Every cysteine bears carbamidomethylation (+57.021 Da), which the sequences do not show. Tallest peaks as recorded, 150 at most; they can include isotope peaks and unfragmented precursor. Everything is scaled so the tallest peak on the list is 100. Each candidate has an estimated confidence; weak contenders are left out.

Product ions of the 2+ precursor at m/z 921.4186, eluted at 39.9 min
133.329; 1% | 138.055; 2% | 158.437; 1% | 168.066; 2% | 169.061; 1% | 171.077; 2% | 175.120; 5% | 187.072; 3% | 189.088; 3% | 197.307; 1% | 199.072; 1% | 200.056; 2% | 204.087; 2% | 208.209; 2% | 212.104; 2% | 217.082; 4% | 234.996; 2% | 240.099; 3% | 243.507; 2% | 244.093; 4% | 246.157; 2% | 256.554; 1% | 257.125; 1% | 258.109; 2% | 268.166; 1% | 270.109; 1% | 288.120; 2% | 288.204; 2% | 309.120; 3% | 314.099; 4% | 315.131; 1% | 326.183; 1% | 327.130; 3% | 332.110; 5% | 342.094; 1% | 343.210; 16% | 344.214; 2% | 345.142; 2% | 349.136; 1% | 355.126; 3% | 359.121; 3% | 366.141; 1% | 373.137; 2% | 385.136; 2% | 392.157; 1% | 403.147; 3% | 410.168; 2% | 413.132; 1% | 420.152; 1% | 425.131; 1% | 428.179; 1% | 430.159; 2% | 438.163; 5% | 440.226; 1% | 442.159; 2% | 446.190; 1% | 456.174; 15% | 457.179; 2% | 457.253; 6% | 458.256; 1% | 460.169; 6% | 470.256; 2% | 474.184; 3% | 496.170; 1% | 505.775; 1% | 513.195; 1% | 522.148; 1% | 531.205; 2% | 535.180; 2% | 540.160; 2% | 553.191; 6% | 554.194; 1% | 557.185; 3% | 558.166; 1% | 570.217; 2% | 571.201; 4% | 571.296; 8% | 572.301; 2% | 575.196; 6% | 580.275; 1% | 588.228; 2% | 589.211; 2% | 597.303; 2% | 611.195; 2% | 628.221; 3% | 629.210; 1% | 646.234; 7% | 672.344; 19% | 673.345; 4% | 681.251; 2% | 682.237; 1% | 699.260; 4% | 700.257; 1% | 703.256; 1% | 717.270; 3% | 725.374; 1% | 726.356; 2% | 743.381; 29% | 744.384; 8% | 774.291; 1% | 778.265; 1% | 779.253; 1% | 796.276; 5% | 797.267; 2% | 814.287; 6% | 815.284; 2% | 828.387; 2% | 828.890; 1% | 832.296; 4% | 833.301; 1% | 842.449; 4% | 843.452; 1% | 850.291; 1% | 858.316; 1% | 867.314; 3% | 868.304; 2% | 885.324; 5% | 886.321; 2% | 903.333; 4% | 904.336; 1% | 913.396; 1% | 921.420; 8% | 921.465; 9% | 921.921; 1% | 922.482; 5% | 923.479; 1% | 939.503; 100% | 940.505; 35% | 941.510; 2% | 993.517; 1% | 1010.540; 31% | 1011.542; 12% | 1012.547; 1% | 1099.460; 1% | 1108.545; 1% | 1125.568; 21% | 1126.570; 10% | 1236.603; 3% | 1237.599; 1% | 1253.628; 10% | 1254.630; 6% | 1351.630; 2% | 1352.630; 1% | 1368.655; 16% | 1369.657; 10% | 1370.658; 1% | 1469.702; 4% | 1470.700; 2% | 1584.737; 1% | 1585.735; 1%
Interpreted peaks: [(175.120, "y1"), (246.157, "y2"), (343.210, "y3"), (457.253, "y4"), (571.296, "y5"), (672.344, "y6"), (743.381, "y7"), (842.449, "y8"), (939.503, "y9"), (470.256, "y9++"), (1010.540, "y10"), (505.775, "y10++"), (1125.568, "y11"), (1253.628, "y12"), (1368.655, "y13"), (1469.702, "y14"), (1584.737, "y15"), (828.387, "y16++"), (187.072, "b2"), (258.109, "b3"), (373.137, "b4"), (474.184, "b5"), (589.211, "b6"), (717.270, "b7"), (832.296, "b8"), (903.333, "b9"), (1099.460, "b11"), (326.183, "y3-NH3"), (440.226, "y4-NH3"), (725.374, "y7-H2O"), (726.356, "y7-NH3"), (993.517, "y10-NH3"), (1108.545, "y11-NH3"), (1236.603, "y12-NH3"), (1351.630, "y13-NH3"), (169.061, "b2-H2O"), (240.099, "b3-H2O"), (355.126, "b4-H2O"), (456.174, "b5-H2O"), (571.201, "b6-H2O"), (699.260, "b7-H2O"), (814.287, "b8-H2O"), (885.324, "b9-H2O"), (345.142, "a4"), (446.190, "a5"), (921.420, "precursor++"), (189.088, "int. N[+0.9840]T-CO"), (199.072, "int. N[+0.9840]T-H2O"), (212.104, "int. NP"), (217.082, "int. N[+0.9840]T"), (244.093, "int. DQ"), (268.166, "int. APV"), (270.109, "int. AN[+0.9840]T-H2O"), (288.120, "int. AN[+0.9840]T"), (314.099, "int. N[+0.9840]TD-H2O"), (315.131, "int. QDA"), (332.110, "int. N[+0.9840]TD"), (359.121, "int. DQD"), (403.147, "int. AN[+0.9840]TD"), (430.159, "int. DQDA"), (460.169, "int. N[+0.9840]TDQ"), (597.303, "int. PVATNN"), (344.214, "y3 13C"), (457.179, "b5-H2O 13C"), (458.256, "y4 13C"), (572.301, "y5 13C"), (673.345, "y6 13C"), (700.257, "b7-H2O 13C"), (744.384, "y7 13C"), (815.284, "b8-H2O 13C"), (828.890, "y16++ 13C"), (833.301, "b8 13C"), (843.452, "y8 13C"), (886.321, "b9-H2O 13C"), (904.336, "b9 13C"), (921.921, "precursor++ 13C"), (940.505, "y9 13C"), (941.510, "y9 13C2"), (1011.542, "y10 13C"), (1012.547, "y10 13C2"), (1126.570, "y11 13C"), (1237.599, "y12-NH3 13C"), (1254.630, "y12 13C"), (1352.630, "y13-NH3 13C"), (1369.657, "y13 13C"), (1370.658, "y13 13C2"), (1470.700, "y14 13C"), (1585.735, "y15 13C")]
Rank 1: EGAN[+0.9840]TDQDAPVATNNPAR [firm, 99%]
Mods: deamidation on N4 | Formula: C73H116N24O32 | Mass error: +2.1 ppm | Share of listed intensity explained: 80% | Bond coverage: 16 of 17 | Residues whose order the peaks leave open: E1-G2

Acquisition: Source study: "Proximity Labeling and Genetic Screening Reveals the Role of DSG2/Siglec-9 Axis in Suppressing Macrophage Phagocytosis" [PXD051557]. Sample organism: Homo sapiens. The sample: strain: A375 melanoma cell line; material: cells; extract: streptavidin enrichment of biotinylated proteins. Proteins were proteolysed with trypsin. Fragmentation: HCD; instrument: Q Exactive.